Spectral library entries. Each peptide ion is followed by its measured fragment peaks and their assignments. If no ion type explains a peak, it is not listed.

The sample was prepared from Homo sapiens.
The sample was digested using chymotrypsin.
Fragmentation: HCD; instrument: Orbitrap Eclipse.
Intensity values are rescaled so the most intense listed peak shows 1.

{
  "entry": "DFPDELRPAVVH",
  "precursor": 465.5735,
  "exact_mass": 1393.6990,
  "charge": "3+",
  "ms2": [[235.108,1.00,"a2"],[156.076,0.72,"y1"],[120.080,0.33,"immonium F"],[566.810,0.33,"y10^2"],[378.209,0.21,"y10^3"],[518.283,0.18,"y9^2"],[255.145,0.16,"y2"],[460.770,0.07,"y8^2"],[1035.554,0.06,"y9"],[522.305,0.06,"y5"],[611.314,0.05,"b11-H2O^2"],[396.247,0.05,"y7^2"],[920.530,0.04,"y8"],[263.102,0.04,"b2"]]
}
Match probability: 0.99

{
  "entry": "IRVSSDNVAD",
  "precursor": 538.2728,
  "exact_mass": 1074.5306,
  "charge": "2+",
  "ms2": [[772.395,1.00,"b7"],[871.463,0.35,"b8"],[843.467,0.28,"a8"],[205.082,0.21,"y2"],[658.353,0.15,"b6"],[386.702,0.11,"b7^2"],[134.045,0.08,"y1"],[436.236,0.06,"b8^2"],[755.370,0.04,"b7-NH3"],[529.762,0.03,"precursor-NH3^2"],[378.189,0.03,"b7-NH3^2"],[942.497,0.02,"b9"],[456.295,0.02,"b4"],[253.166,0.02,"b2-NH3"],[329.681,0.02,"b6^2"],[543.326,0.02,"b5"],[143.118,0.02,"internal VA-CO"],[270.193,0.02,"b2"],[171.113,0.01,"internal VA"],[427.725,0.01,"b8-NH3^2"],[854.435,0.01,"b8-NH3"],[187.072,0.01,"y2-H2O"]]
}
Match probability: 0.99

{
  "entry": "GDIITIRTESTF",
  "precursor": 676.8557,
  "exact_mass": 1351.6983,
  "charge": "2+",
  "ms2": [[954.490,1.00,"y8"],[1067.575,0.48,"y9"],[286.139,0.31,"b3"],[853.442,0.28,"y7"],[999.548,0.16,"b9"],[740.357,0.15,"y6"],[166.086,0.13,"y1"],[120.080,0.13,"immonium F"],[201.123,0.12,"internal DI-CO"],[1086.575,0.12,"b10"],[267.133,0.10,"y2"],[1187.630,0.09,"b11"],[258.145,0.08,"a3"],[215.139,0.08,"internal IT"],[936.479,0.07,"y8-H2O"],[769.462,0.06,"b7"],[189.086,0.05,"internal ST"],[187.143,0.04,"internal IT-CO"],[229.117,0.04,"internal DI"],[870.496,0.04,"b8"],[1169.621,0.03,"b11-H2O"],[482.259,0.03,"b5-H2O"],[500.269,0.03,"b5"]]
}
Match probability: 0.99

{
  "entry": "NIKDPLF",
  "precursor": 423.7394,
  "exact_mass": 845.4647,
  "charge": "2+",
  "ms2": [[166.086,1.00,"y1"],[120.081,0.87,"immonium F"],[471.259,0.69,"b4"],[200.140,0.56,"a2"],[568.313,0.38,"b5"],[453.249,0.25,"b4-H2O"],[341.183,0.19,"internal KDP"],[183.149,0.18,"internal PL-CO"],[454.233,0.16,"b4-NH3"],[619.350,0.14,"y5"],[376.225,0.14,"y3"],[454.267,0.13,"internal IKDP"],[228.135,0.11,"b2"],[244.130,0.11,"internal KD"],[211.144,0.11,"internal PL"],[681.401,0.10,"b6"],[550.301,0.10,"b5-H2O"],[551.291,0.10,"b5-NH3"],[213.087,0.08,"internal DP"],[279.170,0.07,"y2"],[357.215,0.07,"internal IKD"],[356.230,0.06,"b3"],[339.205,0.05,"b3-NH3"]]
}
Match probability: 0.99

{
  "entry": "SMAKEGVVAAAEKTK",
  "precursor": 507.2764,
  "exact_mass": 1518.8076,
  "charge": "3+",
  "ms2": [[703.345,1.00,"b7"],[718.410,0.87,"y7"],[647.373,0.80,"y6"],[576.335,0.60,"y5"],[129.102,0.48,"y1-H2O"],[802.411,0.36,"b8"],[143.081,0.36,"internal AA"],[651.375,0.30,"y13^2"],[191.084,0.27,"a2"],[505.299,0.21,"y4"],[359.708,0.21,"y7^2"],[604.277,0.19,"b6"],[240.134,0.17,"internal KE-H2O"],[817.475,0.16,"y8"],[873.446,0.16,"b9"],[324.189,0.15,"y6^2"],[675.347,0.14,"a7"],[414.235,0.13,"internal KEGV"],[376.255,0.13,"y3"],[219.079,0.11,"b2"],[1102.606,0.10,"y11"],[288.671,0.09,"y5^2"],[248.160,0.09,"y2"],[409.242,0.08,"y8^2"],[401.709,0.08,"b8^2"],[615.856,0.07,"y12^2"],[258.143,0.07,"internal KE"],[200.139,0.07,"internal AK"],[343.160,0.06,"internal AAAE"]]
}
Match probability: 0.99

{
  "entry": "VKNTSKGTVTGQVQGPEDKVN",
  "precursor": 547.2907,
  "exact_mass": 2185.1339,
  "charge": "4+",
  "ms2": [[601.332,1.00,"b12^2"],[758.368,0.87,"y7"],[701.347,0.50,"y6"],[351.177,0.48,"y6^2"],[650.861,0.29,"b13^2"],[869.401,0.27,"y8-NH3"],[604.295,0.24,"y5"],[475.253,0.23,"y4"],[228.170,0.23,"b2"],[592.822,0.22,"b12-NH3^2"],[1201.649,0.21,"b12"],[569.290,0.21,"internal PEDKV"],[592.326,0.20,"b12-H2O^2"],[470.226,0.19,"internal PEDK"],[537.301,0.18,"b11^2"],[379.688,0.17,"y7^2"],[133.061,0.17,"y1"],[915.518,0.16,"b9"],[508.793,0.16,"b10^2"],[228.134,0.14,"internal QV"],[399.150,0.13,"internal GPED"],[360.225,0.13,"y3"],[287.135,0.13,"internal TGQ"],[499.784,0.12,"b10-H2O^2"],[1073.585,0.11,"b11"],[186.087,0.11,"internal GQ"],[434.712,0.11,"y8-H2O^2"],[244.129,0.11,"internal DK"],[816.458,0.10,"b8"],[586.285,0.10,"y5-H2O"],[542.788,0.10,"precursor-H2O^4"],[127.086,0.09,"internal GP-CO"],[342.129,0.09,"internal PED"],[642.359,0.09,"b13-NH3^2"],[155.081,0.08,"internal GP"],[342.666,0.08,"y6-NH3^2"]]
}
Match probability: 0.99